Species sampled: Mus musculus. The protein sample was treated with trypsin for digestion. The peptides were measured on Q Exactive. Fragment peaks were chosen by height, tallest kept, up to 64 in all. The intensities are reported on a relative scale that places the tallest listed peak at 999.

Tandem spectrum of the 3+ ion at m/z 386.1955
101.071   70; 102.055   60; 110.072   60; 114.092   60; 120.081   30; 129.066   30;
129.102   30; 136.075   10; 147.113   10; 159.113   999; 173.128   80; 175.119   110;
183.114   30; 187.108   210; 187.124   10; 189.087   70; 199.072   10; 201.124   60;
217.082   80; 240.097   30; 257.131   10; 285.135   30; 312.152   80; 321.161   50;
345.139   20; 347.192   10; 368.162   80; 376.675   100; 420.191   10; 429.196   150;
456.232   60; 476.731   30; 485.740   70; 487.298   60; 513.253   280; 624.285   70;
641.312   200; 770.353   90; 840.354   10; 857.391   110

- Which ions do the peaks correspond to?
  175.119 [y1]; 456.232 [y4]; 513.253 [y5]; 257.131 [y5^2]; 641.312 [y6]; 321.161 [y6^2]; 770.353 [y7]; 857.391 [y8]; 429.196 [y8^2]; 485.740 [y9^2]; 187.108 [b2]; 624.285 [y6-NH3]; 312.152 [y6-H2O^2]; 376.675 [y7-H2O^2]; 840.354 [y8-NH3]; 420.191 [y8-H2O^2]; 476.731 [y9-H2O^2]; 159.113 [a2]; 173.128 [internal-LS-CO]; 183.114 [internal-LS-H2O]; 189.087 [internal-SE-CO]; 199.072 [internal-SE-H2O]; 201.124 [internal-LS]; 217.082 [internal-SE]; 345.139 [internal-SEQ]; 101.071 [immonium Q]; 102.055 [immonium E]; 110.072 [immonium H]

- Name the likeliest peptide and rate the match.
  1) SVLSEQGGSHR [high]

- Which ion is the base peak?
  Ion a2 is the peak at m/z 159.113: the first 2 residues (SV), charge 1+, minus CO.

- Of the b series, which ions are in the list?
  b2.

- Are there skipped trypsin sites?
  None.

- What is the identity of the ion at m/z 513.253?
  m/z 513.253 is identified as y5, representing the last 5 residues (GGSHR), charge 1+.